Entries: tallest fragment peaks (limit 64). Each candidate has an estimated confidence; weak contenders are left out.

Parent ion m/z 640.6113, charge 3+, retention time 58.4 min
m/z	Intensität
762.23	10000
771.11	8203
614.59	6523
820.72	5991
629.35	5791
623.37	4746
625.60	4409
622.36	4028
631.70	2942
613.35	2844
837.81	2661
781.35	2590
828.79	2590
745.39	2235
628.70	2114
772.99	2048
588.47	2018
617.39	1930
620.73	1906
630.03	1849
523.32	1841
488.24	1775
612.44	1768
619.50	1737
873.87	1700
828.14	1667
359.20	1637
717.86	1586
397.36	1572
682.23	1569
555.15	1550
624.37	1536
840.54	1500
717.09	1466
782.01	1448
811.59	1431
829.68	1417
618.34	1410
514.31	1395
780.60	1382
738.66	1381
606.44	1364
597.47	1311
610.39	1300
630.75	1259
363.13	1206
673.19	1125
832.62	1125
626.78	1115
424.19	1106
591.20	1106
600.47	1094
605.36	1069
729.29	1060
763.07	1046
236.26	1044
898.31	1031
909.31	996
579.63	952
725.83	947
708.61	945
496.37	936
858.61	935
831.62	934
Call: VFAENMC(cam)GLSEDATM(ox)TK
Reliability: 0.90
Modifications: carbamidomethylation on C7 and oxidation on M15; Chemical formula: C78H126N20O30S3; Theoretical neutral mass: 1918.8111 Da; Cleavages seen: 6 of 16; Protein's organism: Mus musculus
Interpreted peaks:
- y_4, 496.37
- b_10²⁺, 555.15
- y_11²⁺, 614.59
- y_6, 682.23
- y_8, 898.31
- b_8, 909.31

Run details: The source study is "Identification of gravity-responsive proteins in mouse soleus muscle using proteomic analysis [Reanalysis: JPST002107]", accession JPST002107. Material from Mus musculus was analysed. Soleus muscle proteins, apparently split into soluble and insoluble fractions, tryptic digestion, LC-MS/MS data-dependent acquisition on LTQ Orbitrap Elite; Mascot search against UniProt, 1% FDR; label-free quantification in Progenesis. Sample conditions: strain: C57BL/6J; material: soleus muscle; treatment: hypergravity. The sample was digested using trypsin. Mass spectrometer used: LTQ Orbitrap Elite. The fragment scans are low resolution (about ±0.5 m/z).